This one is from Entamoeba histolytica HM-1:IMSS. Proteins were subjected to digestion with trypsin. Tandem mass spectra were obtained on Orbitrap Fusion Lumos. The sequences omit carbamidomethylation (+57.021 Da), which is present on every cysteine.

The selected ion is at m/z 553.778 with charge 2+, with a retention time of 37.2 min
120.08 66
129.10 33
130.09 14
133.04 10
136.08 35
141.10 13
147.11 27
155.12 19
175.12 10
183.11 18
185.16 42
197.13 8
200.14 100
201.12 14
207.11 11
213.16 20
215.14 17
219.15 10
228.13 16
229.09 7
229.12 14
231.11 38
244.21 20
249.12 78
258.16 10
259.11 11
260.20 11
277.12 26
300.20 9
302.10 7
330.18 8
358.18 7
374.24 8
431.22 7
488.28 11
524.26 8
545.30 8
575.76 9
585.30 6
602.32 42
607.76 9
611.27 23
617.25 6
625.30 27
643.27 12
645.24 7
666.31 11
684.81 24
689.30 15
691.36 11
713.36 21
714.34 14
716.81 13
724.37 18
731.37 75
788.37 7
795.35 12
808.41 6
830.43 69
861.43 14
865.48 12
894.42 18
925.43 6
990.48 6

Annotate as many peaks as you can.
147.11,y1 +K
260.20,y2 +L
374.24,y3 +N
488.28,y4 +N
602.32,y5 +N
731.37,y6 +E
830.43,y7 +V
277.12,b2 +EF
129.10,y1-H2O
130.09,y1-NH3
585.30,y5-NH3
713.36,y6-H2O
714.34,y6-NH3
259.11,b2-H2O
358.18,b3-H2O
249.12,a2
120.08,F immonium

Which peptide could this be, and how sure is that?
1) EFVENNNLK (0.99)